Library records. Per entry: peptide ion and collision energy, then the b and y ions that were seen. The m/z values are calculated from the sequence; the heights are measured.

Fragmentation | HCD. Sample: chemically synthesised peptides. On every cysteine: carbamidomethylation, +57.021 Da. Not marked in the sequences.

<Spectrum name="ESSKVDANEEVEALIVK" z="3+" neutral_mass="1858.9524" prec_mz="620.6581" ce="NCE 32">
<mzs>672.429 771.497 246.181 543.386 900.540 147.113 359.265 1029.583 1089.469 472.349 831.384 960.427 646.304</mzs>
<intensities>10000 8701 4500 4399 3401 3000 2800 1899 1801 1700 1400 800 400</intensities>
<label>"y6" "y7" "y2" "y5" "y8" "y1" "y3" "y9" "b10" "y4" "b8" "b9" "b6"</label>
</Spectrum>

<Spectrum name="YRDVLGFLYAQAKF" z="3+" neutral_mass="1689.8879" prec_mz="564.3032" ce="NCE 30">
<mzs>851.441 727.377 564.314 704.373 964.525 294.181 365.218 166.086 493.277 840.461 534.267 647.351 364.192 435.199 426.224 420.734 987.530 1044.551 1127.588 1397.721 247.142 320.172 352.690 482.766 699.364 1198.625 282.661</mzs>
<intensities>10000 6802 6602 5098 4399 2000 1899 1801 1801 1600 1300 1100 1000 900 600 300 300 300 300 300 200 200 200 200 200 200 100</intensities>
<label>"b7" "y6" "y5" "b6" "b8" "y2" "y3" "y1" "y4" "y7" "b4" "b5" "y6(2+)" "b3" "b7(2+)" "y7(2+)" "y8" "y9" "b9" "b12" "y4(2+)" "b2" "b6(2+)" "b8(2+)" "b12(2+)" "b10" "y5(2+)"</label>
</Spectrum>

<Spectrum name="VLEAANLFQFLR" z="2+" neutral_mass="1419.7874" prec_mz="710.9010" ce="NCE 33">
<mzs>710.398 1208.642 1079.600 213.160 1008.562 937.525 823.482 175.119 711.404 563.330 342.202 435.271 288.203 413.239 1321.726 484.277 469.266 598.320</mzs>
<intensities>10000 6699 5698 5498 5200 5000 3301 3101 3000 2300 1700 1700 800 500 500 400 300 300</intensities>
<label>"y5" "y10" "y9" "b2" "y8" "y7" "y6" "y1" "b7" "y4" "b3" "y3" "y2" "b4" "y11" "b5" "y7(2+)" "b6"</label>
</Spectrum>

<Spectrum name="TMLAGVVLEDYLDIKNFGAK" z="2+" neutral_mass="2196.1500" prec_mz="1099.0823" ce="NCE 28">
<mzs>573.307 1412.706 1525.790 664.378 672.375 346.180 777.462 1168.636 1283.663 1624.858 892.489 926.496 983.038 233.095 536.283 275.171 785.459 890.978 417.217 474.238 1005.573 812.933 422.240 147.113 218.150 914.502</mzs>
<intensities>10000 7334 7334 6665 6665 5332 5332 5332 5332 5332 4666 4666 4666 3999 3999 3333 3333 3333 2666 2666 2666 2000 1333 667 667 667</intensities>
<label>"b6" "y12" "y13" "y6" "b7" "b3" "y7" "y10" "y11" "y14" "y8" "y17(2+)" "y18(2+)" "b2" "y5" "y3" "b8" "y16(2+)" "b4" "b5" "y9" "y14(2+)" "y4" "y1" "y2" "b9"</label>
</Spectrum>

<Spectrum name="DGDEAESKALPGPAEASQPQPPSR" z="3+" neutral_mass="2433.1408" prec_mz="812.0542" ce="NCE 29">
<mzs>681.368 1016.453 456.257 896.458 709.855 967.496 903.369 809.426 341.188 1096.538 288.083 1170.527 417.125 488.162 1418.702 617.205 632.818 704.237 1167.575 1321.650 173.056 359.204 584.315 832.332 909.479 1009.519 175.119 228.632 634.294 669.812 734.334 1113.506 1264.628 1338.617 1467.660 1753.787 769.852 813.368 974.000 1074.040 1538.697</mzs>
<intensities>10000 4500 4399 2800 2300 1700 1600 1200 1000 1000 900 800 600 600 600 500 400 400 400 400 300 300 300 300 300 300 200 200 200 200 200 200 200 200 200 200 100 100 100 100 100</intensities>
<label>"y6" "b10" "y4" "y8" "y14(2+)" "y9" "b9" "y7" "y6(2+)" "y10" "b3" "b12" "b4" "b5" "y14" "b6" "y12(2+)" "b7" "y11" "y13" "b2" "y3" "y5" "b8" "y18(2+)" "y20(2+)" "y1" "y4(2+)" "b13(2+)" "b14(2+)" "b15(2+)" "b11" "y12" "b14" "b15" "b18" "b16(2+)" "b17(2+)" "y19(2+)" "y21(2+)" "b16"</label>
</Spectrum>

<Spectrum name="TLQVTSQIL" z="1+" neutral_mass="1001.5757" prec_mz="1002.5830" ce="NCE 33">
<mzs>343.198 442.266 215.139 543.314 630.346 758.404 871.488 373.245 132.102</mzs>
<intensities>10000 3000 2000 1899 900 800 700 500 400</intensities>
<label>"b3" "b4" "b2" "b5" "b6" "b7" "b8" "y3" "y1"</label>
</Spectrum>

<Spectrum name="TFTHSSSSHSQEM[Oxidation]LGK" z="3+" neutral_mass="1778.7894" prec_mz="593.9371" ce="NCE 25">
<mzs>766.344 715.820 249.123 647.291</mzs>
<intensities>10000 5000 3333 3333</intensities>
<label>"y14(2+)" "y13(2+)" "b2" "y12(2+)"</label>
</Spectrum>